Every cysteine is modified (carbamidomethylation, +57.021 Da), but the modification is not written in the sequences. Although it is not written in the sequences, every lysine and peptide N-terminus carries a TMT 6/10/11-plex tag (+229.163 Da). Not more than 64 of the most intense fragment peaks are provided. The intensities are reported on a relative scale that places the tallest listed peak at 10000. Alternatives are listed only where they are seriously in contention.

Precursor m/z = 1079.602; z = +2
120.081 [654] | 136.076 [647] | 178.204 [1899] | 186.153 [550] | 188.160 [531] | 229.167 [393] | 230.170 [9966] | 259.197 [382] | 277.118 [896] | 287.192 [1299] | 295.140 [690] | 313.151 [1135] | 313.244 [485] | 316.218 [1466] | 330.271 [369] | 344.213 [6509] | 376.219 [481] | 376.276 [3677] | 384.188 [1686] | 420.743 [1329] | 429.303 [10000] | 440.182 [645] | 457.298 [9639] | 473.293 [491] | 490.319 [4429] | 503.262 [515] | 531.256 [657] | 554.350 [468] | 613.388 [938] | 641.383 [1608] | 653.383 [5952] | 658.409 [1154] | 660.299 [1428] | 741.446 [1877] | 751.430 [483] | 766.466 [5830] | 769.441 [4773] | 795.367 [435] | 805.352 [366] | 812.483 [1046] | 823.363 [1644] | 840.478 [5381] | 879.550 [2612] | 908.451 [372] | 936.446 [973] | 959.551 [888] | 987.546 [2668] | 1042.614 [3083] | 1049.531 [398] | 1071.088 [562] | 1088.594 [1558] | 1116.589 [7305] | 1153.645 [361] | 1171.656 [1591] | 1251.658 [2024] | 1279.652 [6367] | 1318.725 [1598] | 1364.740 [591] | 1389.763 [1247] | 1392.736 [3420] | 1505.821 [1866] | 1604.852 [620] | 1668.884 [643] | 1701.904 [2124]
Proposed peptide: GGLPSQAFEYILYNK - high, 99%
PTMs: only the fixed ones | Calculated mass: 2157.1876 Da | Share of listed intensity explained: 91% | Bonds covered: 14 of 14 | Species: Mus musculus | Neutral mass: 2157.189 Da
Fragment assignments:
- a3, 429.30
- whole tag, 230.17
- b3, 457.30
- b9, 1116.59
- b2, 344.21
- b10, 1279.65
- y3, 653.38
- y4, 766.47
- b7, 840.48
- b6, 769.44
- y2, 490.32
- y1, 376.28
- b11, 1392.74
- y6, 1042.61
- b8, 987.55
- y5, 879.55
- y12, 1701.90
- a10, 1251.66
- a6, 741.45
- b12, 1505.82
- int(PSQA), 384.19
- b5, 641.38
- y8, 1318.73
- y7, 1171.66
- a9, 1088.59
- a2, 316.22
- int(PSQAFE), 660.30
- b1, 287.19
- y9, 1389.76
- int(PSQ), 313.15
- a7, 812.48
- a5, 613.39
- int(FE), 277.12
- a8, 959.55
- int(PSQ-H2O), 295.14
- int(PSQAF), 531.26
- immonium F, 120.08
- immonium Y, 136.08
- int(FEY), 440.18
- b13, 1668.88
- y11, 1604.85
- a11, 1364.74
- prec-NH3++, 1071.09
- y2-NH3, 473.29
- b6-H2O, 751.43
- b4, 554.35
- a1, 259.20
- y7-H2O, 1153.65

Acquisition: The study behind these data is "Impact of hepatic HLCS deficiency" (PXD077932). Organism of origin: Mus musculus. Sample details: run type: fraction series; material: liver; genotype: Hlcs floxed; time: 24 h fasted; tmt mix: eGFP-injected control and iCre-injected Hlcs liver knockout; fraction: 12. Protein cleavage by trypsin. For these measurements the instrument was Orbitrap Fusion Lumos and fragmentation was done by HCD.